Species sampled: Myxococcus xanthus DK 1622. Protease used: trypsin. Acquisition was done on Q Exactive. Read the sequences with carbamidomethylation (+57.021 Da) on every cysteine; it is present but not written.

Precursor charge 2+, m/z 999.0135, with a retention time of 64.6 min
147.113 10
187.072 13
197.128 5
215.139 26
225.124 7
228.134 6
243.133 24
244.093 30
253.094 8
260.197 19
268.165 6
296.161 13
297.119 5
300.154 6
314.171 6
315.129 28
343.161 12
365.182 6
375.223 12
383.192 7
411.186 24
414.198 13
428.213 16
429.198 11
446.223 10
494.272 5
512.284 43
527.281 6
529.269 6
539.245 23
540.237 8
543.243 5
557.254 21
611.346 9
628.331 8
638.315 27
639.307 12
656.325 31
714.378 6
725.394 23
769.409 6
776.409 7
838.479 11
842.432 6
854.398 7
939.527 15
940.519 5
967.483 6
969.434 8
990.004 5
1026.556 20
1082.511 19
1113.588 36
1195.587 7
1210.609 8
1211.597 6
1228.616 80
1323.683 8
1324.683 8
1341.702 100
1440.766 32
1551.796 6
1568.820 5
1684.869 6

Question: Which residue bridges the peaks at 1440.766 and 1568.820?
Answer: With a residue mass of 128.059, glutamine (Q) matches the gap of 128.054.

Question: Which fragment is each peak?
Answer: 147.11 is y(1) +K, 260.20 is y(2) +L, 375.22 is y(3) +D, 512.28 is y(4) +H, 611.35 is y(5) +V, 725.39 is y(6) +N, 838.48 is y(7) +L, 939.53 is y(8) +T, 1026.56 is y(9) +S, 1113.59 is y(10) +S, 1228.62 is y(11) +D, 1341.70 is y(12) +I, 1440.77 is y(13) +V, 1568.82 is y(14) +Q, 842.43 is y(15)^2+ +D, 243.13 is b(2) +EL, 314.17 is b(3) +A, 429.20 is b(4) +D, 557.25 is b(5) +Q, 656.33 is b(6) +V, 769.41 is b(7) +I, 494.27 is y(4)-18, 1210.61 is y(11)-18, 1211.60 is y(11)-17, 1323.68 is y(12)-18, 1324.68 is y(12)-17, 1551.80 is y(14)-17, 776.41 is y(14)-17^2+, 225.12 is b(2)-18, 296.16 is b(3)-18, 411.19 is b(4)-18, 539.25 is b(5)-18, 638.32 is b(6)-18, 215.14 is a(2), 628.33 is a(6), 990.00 is prec-18^2+, 187.07 is int(AD), 228.13 is int(QV), 244.09 is int(DQ), 253.09 is int(HD), 300.15 is int(LAD), 315.13 is int(ADQ), 343.16 is int(DQV), 414.20 is int(ADQV), 428.21 is int(LADQ)

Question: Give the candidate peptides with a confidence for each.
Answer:
- ELADQVIDSSTLNVHDLK [very strong, 99%]

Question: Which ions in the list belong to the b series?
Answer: b2, b3, b4, b5, b6 and b7.

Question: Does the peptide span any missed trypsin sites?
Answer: No site was missed.

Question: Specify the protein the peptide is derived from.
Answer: Nucleotide-binding protein MXAN_6564 (MXAN_6564, Q1CY37), residues 133 to 150.